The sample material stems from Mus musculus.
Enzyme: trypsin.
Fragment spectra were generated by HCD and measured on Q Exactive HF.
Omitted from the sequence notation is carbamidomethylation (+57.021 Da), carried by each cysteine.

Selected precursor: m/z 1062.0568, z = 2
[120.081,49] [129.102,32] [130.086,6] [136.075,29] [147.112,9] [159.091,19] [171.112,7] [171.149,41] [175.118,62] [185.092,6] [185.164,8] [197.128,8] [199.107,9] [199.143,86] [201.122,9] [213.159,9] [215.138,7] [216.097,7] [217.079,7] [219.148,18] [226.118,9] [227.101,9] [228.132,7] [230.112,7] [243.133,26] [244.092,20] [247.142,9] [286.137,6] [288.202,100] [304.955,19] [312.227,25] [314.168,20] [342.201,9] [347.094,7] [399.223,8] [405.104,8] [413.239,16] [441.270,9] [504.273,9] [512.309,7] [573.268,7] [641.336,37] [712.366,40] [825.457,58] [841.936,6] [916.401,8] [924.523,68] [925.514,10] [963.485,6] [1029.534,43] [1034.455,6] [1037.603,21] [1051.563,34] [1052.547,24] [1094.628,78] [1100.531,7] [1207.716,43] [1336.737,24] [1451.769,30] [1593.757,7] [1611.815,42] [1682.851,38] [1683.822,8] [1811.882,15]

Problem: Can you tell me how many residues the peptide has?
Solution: Peptide length = 19 residues.

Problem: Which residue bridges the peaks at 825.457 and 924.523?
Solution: The observed gap, 99.066, agrees with the residue mass of valine (V), 99.068.

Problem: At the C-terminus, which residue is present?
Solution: R = arginine.

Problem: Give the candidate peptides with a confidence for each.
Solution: VVIEACDELGIVLAHTDLR
Estimated probability: 99%

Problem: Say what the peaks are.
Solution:
internal-LG 171.112
a(2) 171.149
y(1) 175.118
internal-VI-28 185.164
b(2) 199.143
internal-VI 213.159
internal-IE-28 215.138
internal-TD 217.079
internal-IE 243.133
y(2) 288.202
b(3) 312.227
internal-IEA 314.168
internal-VIE 342.201
internal-CDE 405.104
internal-VIEA 413.239
b(4) 441.270
y(4) 504.273
b(5) 512.309
y(5) 641.336
y(6) 712.366
y(7) 825.457
y(15)^2+ 841.936
b(8) 916.401
y(8) 924.523
y(9) 1037.603
y(10) 1094.628
y(11) 1207.716
y(12) 1336.737
y(13) 1451.769
y(14) 1611.815
y(15) 1682.851
y(16) 1811.882